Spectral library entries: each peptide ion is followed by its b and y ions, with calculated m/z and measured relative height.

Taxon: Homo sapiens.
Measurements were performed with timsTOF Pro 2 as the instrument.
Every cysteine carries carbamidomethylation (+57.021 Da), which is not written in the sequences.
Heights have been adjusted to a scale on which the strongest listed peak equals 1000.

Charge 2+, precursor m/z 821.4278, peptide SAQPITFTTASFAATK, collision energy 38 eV
319.1976 <1000>[y3] 384.1878 <975>[b4]
497.2718 <642>[b5] 537.3031 <852>[y5]
745.3879 <704>[b7] 796.4199 <815>[y8]
1044.5360 <321>[y10] 1258.6677 <222>[y12]
1355.7206 <605>[y13]

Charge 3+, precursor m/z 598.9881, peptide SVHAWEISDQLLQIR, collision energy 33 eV
288.2030 <442>[y2] 324.1666 <378>[b3]
395.2037 <346>[b4] 412.2085 <539>[b7^2+]
416.2616 <996>[y3] 455.7245 <281>[b8^2+]
513.2380 <350>[b9^2+] 529.3456 <719>[y4]
581.2831 <101>[b5] 642.4297 <636>[y5]
710.3256 <1000>[b6] 770.4883 <286>[y6]
823.4097 <120>[b7] 885.5153 <272>[y7]
910.4418 <83>[b8] 972.5472 <253>[y8]
1025.4686 <60>[b9] 1153.5272 <300>[b10]

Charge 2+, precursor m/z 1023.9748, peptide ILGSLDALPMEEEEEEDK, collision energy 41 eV
262.1397 <477>[y2] 371.2289 <500>[b4]
484.3130 <814>[b5] 520.2249 <465>[y4]
599.3399 <430>[b6] 649.2675 <582>[y5]
670.3770 <593>[b7] 778.3101 <453>[y6]
783.4611 <326>[b8] 907.3527 <1000>[y7]
1036.3953 <233>[y8] 1264.4885 <826>[y10]
1269.6395 <593>[b12] 1377.5726 <570>[y11]
1527.7247 <535>[b14] 1563.6367 <302>[y13]